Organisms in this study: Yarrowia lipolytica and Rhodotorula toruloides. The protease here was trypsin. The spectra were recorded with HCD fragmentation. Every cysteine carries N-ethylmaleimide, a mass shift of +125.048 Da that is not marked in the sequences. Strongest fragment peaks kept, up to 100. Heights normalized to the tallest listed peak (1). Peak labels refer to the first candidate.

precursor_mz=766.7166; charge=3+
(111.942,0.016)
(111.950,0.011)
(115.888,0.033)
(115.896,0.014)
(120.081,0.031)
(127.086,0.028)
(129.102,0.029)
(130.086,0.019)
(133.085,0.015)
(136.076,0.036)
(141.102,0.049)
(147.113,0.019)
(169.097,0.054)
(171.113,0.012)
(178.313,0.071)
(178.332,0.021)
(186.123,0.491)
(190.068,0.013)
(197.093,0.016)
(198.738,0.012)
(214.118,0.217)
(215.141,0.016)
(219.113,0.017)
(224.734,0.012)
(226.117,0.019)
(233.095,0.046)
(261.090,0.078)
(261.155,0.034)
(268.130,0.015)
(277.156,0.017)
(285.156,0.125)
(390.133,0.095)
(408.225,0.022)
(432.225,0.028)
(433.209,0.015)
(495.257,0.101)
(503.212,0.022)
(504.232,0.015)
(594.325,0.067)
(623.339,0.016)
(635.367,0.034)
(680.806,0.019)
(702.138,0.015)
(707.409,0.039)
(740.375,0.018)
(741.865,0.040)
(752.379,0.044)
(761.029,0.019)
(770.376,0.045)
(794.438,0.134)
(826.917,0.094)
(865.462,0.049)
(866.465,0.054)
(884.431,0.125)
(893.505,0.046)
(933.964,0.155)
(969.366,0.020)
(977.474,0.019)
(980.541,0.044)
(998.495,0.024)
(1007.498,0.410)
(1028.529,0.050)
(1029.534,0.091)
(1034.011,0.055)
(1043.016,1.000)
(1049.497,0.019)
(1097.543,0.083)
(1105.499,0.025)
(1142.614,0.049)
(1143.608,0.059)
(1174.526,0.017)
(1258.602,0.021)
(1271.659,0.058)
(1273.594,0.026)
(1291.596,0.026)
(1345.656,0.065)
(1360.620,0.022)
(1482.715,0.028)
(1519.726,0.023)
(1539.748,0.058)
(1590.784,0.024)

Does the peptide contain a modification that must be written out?
No, none to report.

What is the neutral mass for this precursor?
Using (m/z − 1.00728) × 3, the mass is 2297.128 Da.

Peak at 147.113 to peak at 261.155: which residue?
Gap of 114.042 observed, consistent with residue mass 114.043 for asparagine (N).

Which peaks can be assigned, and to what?
1043.016 is y19²⁺, 186.123 is a2, 1007.498 is y18²⁺, 214.118 is b2, 933.964 is y17²⁺, 794.438 is y7, 285.156 is b3, 884.431 is y16²⁺, 495.257 is y4, 826.917 is y15²⁺, 594.325 is y5, 1345.656 is y12, 1143.608 is y10, 1539.748 is y14, 1034.011 is y19-H2O²⁺, 893.505 is y8, 770.376 is y14²⁺, 980.541 is y9, 741.865 is y13²⁺, 707.409 is y6, 136.076 is imm(Y), 261.155 is y2, 120.081 is imm(F), 129.102 is y1-H2O, 1482.715 is y13, 432.225 is b4, 998.495 is y18-H2O²⁺, 408.225 is y3, 147.113 is y1, 130.086 is y1-NH3, 219.113 is AF internal, 197.093 is b2-NH3, 268.130 is b3-NH3, 433.209 is AFVD internal, 171.113 is VA internal

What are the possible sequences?
NVAFVDIGHSDYSVSIVSFNK
Assignment confidence: very strong, 99%

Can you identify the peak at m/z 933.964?
m/z 933.964, ion y17²⁺, the last 17 residues (VDIGHSDYSVSIVSFNK), charge 2+.